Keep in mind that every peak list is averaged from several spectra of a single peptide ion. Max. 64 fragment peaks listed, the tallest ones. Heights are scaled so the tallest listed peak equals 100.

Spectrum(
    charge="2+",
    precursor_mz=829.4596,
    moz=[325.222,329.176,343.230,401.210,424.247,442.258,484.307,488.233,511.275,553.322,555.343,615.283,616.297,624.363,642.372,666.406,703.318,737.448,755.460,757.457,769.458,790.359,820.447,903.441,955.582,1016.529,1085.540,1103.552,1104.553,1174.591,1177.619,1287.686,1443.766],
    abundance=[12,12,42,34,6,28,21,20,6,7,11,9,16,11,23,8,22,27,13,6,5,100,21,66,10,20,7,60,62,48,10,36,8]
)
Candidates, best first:
* ITGVIASLLSSQSPER (0.99)
Mods: none
Elemental formula: C71H124N20O25
Monoisotopic mass: 1656.9046 Da
Cleavages seen: 11 of 15
Fragment ions: 790.359 = y7 | 903.441 = y8 | 1104.553 = y10 isotope | 1103.552 = y10 | 1174.591 = y11 | 1287.686 = y12 | 401.210 = y3 | 737.448 = b8-H2O | 642.372 = b7 | 703.318 = y6 | 820.447 = p-H2O 2+ | 484.307 = b5 | 1016.529 = y9 | 488.233 = y4 | 616.297 = y5 | 755.460 = b8 | 624.363 = b7-H2O | 555.343 = b6 | 955.582 = b10 | 1443.766 = y14 | 1085.540 = y10-H2O

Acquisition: The sample comes from Zea mays. Precursors were fragmented using CID.